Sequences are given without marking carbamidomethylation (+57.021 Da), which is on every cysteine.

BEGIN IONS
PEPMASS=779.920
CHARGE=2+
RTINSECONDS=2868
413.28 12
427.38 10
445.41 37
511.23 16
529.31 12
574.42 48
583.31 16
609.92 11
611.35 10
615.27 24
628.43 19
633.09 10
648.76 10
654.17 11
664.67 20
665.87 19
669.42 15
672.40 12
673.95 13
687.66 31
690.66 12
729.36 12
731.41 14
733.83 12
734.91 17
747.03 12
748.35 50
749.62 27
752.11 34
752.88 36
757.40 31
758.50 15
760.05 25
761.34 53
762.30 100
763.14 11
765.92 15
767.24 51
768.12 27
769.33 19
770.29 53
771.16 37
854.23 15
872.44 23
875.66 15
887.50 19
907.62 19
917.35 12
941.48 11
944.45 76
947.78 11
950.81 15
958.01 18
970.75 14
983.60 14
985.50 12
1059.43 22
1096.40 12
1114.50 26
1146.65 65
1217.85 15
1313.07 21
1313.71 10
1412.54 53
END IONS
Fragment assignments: 445.41 = y4, 574.42 = y5 +E, 687.66 = y6 +L, 887.50 = y8 +IS, 944.45 = y9 +G, 1059.43 = y10 +D, 1146.65 = y11 +S, 1217.85 = y12 +A, 413.28 = b4, 615.27 = b6 +SD, 672.40 = b7 +G, 872.44 = b9 +IS, 985.50 = b10 +L, 1114.50 = b11 +E, 1313.71 = b13 +QA, 1412.54 = b14 +V, 669.42 = y6-H2O, 654.17 = b7-H2O, 1096.40 = b11-H2O
Candidates:
1) LDLASDGISLEQAVK | 99%
Mods: none
Bond coverage: 10 of 14
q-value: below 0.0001
Neutral mass: 1557.825 Da
Residues the ladder does not order: L1-L3, I8-S9, Q12-A13

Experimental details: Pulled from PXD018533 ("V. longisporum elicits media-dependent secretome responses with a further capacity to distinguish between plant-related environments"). The biological source of the sample is Verticillium longisporum. Conditions of this sample: strain: Vl43; material: culture supernatant (exoproteome); medium: simulated xylem medium; time: 4 days in test medium after 4 days pre-culture. The digestion used trypsin. Which instrument and fragmentation? LTQ Orbitrap Velos and CID. Fragment tolerance: 0.5 m/z.